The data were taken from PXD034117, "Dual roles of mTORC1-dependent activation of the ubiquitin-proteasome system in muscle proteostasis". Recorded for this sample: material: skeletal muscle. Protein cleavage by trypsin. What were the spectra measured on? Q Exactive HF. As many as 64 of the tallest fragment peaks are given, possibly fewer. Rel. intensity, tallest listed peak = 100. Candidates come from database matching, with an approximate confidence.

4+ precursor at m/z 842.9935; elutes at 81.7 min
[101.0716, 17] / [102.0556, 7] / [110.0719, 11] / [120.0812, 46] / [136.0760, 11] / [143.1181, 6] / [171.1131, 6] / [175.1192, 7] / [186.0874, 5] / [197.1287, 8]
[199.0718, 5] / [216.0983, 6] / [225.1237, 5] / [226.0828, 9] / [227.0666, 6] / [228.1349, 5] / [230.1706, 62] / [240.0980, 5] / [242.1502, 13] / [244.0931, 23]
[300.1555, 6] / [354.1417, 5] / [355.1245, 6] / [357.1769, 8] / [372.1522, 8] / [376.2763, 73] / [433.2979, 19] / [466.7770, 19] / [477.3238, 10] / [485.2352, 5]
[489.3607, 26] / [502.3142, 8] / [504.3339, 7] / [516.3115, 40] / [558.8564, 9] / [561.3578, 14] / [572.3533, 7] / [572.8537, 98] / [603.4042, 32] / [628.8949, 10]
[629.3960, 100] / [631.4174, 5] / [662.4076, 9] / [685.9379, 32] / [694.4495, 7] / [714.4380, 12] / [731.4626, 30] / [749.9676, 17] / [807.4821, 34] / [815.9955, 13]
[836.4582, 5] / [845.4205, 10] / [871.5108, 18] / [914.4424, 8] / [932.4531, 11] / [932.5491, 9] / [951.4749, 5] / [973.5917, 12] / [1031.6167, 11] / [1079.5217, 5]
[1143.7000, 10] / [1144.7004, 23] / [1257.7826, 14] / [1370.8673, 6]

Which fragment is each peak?
101.0716 (imm. Q), 102.0556 (imm. E), 143.1181 (int GL-CO), 171.1131 (int GL), 186.0874 (int QG), 216.0983 (int QD-CO), 228.1349 (int IN), 230.1706 (intact tag), 242.1502 (int LQ), 244.0931 (int QD), 300.1555 (int GLE), 357.1769 (int LQD), 372.1522 (int QDQ), 376.2763 (y1), 466.7770 (b4++), 485.2352 (int LQDQ), 489.3607 (y2), 516.3115 (b5++), 572.3533 (y8++), 572.8537 (b6++), 603.4042 (y3), 629.3960 (b7++), 685.9379 (b8++), 714.4380 (y4-NH3), 731.4626 (y4), 749.9676 (b9++), 807.4821 (b10++), 871.5108 (b11++), 932.5491 (b4), 973.5917 (y6), 1031.6167 (b5), 1143.7000 (y8), 1144.7004 (b6), 1257.7826 (b7), 1370.8673 (b8)

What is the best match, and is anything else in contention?
(+229.16)-K(+229.16)SEEVLLLQDQINEQGLEIQNLK(+229.16)
Estimated confidence: almost certain

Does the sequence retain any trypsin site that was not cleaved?
missed=1; after K1.

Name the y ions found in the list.
y1, y2, y3, y4, y6 and y8.

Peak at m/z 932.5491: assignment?
You are looking at b4 at m/z 932.5491, which corresponds to the first 4 residues (KSEE), charge 1+.